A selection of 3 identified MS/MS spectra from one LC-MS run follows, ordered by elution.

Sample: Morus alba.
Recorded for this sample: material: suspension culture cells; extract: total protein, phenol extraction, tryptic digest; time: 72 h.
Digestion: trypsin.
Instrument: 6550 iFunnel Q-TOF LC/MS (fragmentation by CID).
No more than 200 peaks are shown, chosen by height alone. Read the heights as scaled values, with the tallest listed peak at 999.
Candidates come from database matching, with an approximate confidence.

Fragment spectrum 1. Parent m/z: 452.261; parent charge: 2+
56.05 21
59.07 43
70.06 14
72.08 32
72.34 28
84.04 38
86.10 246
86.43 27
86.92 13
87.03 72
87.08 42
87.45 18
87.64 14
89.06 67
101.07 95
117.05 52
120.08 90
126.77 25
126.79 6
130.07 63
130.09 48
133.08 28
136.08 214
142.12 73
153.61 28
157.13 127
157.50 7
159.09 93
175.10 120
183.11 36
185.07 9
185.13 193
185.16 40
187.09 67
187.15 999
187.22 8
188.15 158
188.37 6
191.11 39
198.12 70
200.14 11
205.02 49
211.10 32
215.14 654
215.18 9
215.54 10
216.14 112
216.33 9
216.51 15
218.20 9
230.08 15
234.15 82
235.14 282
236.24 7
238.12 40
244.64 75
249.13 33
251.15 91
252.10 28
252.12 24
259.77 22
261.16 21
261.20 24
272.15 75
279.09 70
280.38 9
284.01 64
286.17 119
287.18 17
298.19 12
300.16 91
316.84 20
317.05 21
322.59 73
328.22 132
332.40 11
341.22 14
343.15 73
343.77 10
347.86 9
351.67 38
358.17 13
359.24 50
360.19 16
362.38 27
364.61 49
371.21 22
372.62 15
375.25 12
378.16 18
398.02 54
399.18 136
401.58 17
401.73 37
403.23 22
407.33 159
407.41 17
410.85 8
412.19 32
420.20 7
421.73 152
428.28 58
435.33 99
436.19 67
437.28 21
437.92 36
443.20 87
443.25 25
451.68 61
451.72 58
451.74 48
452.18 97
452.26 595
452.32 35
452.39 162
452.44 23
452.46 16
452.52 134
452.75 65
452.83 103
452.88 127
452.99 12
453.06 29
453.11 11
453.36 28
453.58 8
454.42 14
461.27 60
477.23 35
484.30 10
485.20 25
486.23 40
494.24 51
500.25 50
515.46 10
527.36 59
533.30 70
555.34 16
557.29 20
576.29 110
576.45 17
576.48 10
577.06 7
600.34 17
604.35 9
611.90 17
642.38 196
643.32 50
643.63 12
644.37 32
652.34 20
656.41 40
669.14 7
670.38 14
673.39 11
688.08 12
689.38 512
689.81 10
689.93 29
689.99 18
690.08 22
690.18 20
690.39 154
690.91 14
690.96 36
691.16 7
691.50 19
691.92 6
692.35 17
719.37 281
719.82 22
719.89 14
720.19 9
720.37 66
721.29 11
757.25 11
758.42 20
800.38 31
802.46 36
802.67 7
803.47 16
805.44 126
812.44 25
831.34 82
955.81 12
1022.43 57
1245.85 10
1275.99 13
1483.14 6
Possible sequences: {"TLLDNLSK": "98%"}
Mods: none
Formula: C39H70N10O14
Order not shown by the fragments: S7-K8
Fragment annotation:
* 86.10 = immonium L/I
* 130.09 = y1-NH3
* 187.15 = a2
* 188.15 = a2 isotope
* 215.14 = b2
* 216.14 = b2 isotope
* 234.15 = y2
* 328.22 = b3
* 401.73 = y7++
* 443.25 = b4
* 452.26 = parent++
* 461.27 = y4
* 557.29 = b5
* 576.29 = y5
* 642.38 = a6
* 670.38 = b6
* 689.38 = y6
* 802.46 = y7
* 803.47 = y7 isotope

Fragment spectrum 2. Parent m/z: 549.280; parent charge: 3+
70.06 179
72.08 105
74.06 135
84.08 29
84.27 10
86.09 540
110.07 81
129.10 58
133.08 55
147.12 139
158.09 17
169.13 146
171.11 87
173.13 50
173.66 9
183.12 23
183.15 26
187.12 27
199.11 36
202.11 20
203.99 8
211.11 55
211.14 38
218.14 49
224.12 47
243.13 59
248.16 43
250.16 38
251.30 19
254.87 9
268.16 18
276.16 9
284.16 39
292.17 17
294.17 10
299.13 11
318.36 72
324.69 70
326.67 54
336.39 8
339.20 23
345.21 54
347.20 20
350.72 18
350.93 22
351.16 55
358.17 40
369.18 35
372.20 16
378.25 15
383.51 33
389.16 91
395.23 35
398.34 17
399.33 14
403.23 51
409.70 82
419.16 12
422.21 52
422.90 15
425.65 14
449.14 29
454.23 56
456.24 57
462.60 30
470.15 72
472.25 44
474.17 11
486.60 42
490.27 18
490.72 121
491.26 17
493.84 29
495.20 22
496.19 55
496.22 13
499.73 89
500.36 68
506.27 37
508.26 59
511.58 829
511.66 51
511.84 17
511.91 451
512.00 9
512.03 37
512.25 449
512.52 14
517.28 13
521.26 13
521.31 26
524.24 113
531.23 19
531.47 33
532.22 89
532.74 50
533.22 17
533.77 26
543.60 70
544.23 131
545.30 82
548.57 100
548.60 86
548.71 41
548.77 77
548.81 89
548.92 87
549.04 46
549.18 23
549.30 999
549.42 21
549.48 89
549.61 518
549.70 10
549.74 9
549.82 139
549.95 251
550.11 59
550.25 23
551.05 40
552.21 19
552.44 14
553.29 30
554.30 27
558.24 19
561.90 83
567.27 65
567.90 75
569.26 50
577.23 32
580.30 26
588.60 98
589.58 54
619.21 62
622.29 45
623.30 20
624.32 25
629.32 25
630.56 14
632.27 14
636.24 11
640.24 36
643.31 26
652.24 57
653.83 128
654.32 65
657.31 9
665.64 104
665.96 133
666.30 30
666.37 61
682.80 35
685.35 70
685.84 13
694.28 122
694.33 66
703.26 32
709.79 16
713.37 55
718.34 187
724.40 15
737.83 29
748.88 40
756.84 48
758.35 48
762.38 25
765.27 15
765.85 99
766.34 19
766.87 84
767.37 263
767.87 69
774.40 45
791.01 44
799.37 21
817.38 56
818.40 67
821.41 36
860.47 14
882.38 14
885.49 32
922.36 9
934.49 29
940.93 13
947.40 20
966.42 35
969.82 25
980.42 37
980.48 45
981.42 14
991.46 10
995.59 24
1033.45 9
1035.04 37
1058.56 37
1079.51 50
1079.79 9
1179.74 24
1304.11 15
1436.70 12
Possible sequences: {"LPELNVYGHDYPTK": "99%"}
Mods: none
Formula: C76H112N18O23
Order not shown by the fragments: L4-N5, G8-H9, D10-Y11
Fragment annotation:
* 70.06 = immonium P
* 72.08 = immonium V
* 74.06 = y1++
* 84.08 = immonium K-NH3
* 86.09 = immonium L/I
* 110.07 = immonium H
* 129.10 = y1-H2O
* 183.15 = a2
* 211.14 = b2
* 248.16 = y2
* 345.21 = y3
* 456.24 = internal ELNV
* 490.27 = y4-H2O
* 490.72 = y8++
* 511.58 = y13+++
* 512.25 = b9++
* 543.60 = parent-NH3+++
* 653.83 = y11++
* 718.34 = y12++
* 758.35 = y13-NH3++
* 766.87 = y13++
* 799.37 = y7-H2O
* 817.38 = y7
* 1079.51 = y9

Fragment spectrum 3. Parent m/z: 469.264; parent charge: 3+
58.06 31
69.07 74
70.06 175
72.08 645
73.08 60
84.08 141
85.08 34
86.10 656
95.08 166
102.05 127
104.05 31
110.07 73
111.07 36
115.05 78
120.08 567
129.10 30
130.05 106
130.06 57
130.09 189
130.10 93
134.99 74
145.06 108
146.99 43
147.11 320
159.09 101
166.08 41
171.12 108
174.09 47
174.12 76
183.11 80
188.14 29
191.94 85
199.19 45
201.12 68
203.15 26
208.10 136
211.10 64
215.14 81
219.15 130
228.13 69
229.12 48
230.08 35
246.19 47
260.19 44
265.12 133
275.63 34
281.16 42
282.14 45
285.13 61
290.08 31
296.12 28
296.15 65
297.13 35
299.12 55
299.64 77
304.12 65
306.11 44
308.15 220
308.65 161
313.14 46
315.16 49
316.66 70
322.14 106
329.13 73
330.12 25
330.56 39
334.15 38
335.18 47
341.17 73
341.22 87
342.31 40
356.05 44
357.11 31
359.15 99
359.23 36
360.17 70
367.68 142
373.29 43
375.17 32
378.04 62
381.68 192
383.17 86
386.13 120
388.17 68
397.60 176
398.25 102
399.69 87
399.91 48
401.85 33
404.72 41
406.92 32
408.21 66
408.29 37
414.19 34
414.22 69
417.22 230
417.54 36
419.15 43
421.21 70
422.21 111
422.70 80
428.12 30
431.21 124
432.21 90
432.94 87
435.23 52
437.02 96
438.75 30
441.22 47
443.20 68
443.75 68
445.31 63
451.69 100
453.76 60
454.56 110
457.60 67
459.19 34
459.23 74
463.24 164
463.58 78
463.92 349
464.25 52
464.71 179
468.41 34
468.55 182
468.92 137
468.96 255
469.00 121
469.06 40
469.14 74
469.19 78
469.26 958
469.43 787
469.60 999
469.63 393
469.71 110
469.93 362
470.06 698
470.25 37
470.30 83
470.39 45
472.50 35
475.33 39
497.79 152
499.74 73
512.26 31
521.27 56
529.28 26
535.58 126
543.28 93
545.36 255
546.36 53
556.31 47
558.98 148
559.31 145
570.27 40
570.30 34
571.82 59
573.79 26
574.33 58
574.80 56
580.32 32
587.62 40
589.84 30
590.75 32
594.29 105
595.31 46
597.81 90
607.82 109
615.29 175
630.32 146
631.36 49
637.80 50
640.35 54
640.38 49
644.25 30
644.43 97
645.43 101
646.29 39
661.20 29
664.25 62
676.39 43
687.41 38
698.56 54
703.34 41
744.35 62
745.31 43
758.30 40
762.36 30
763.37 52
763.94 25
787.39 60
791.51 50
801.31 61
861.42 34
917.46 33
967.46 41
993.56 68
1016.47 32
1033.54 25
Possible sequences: {"KFHSDFVTAIIK": "95%"}
Mods: none
Formula: C67H104N16O17
Order not shown by the fragments: K1-H3, T8-I10
Fragment annotation:
* 72.08 = immonium V
* 73.08 = immonium V isotope
* 84.08 = immonium K-NH3
* 85.08 = immonium K-NH3 isotope
* 86.10 = immonium L/I
* 110.07 = immonium H
* 120.08 = immonium F
* 130.09 = y1-NH3
* 147.11 = y1
* 260.19 = y2
* 299.64 = b5-NH3++
* 308.15 = b5++
* 381.68 = b6++
* 422.21 = b7-H2O++
* 422.70 = b7-H2O++ isotope
* 431.21 = b7++
* 453.76 = y8++
* 463.58 = parent-NH3+++
* 469.26 = parent+++
* 469.60 = parent+++ isotope
* 469.93 = parent+++ 2nd isotope
* 545.36 = y5
* 546.36 = y5 isotope
* 573.79 = b10++
* 615.29 = b5
* 644.43 = y6
* 744.35 = b6-H2O
* 745.31 = b6-NH3
* 762.36 = b6
* 791.51 = y7
* 861.42 = b7
* 993.56 = y9
* 1016.47 = b9-NH3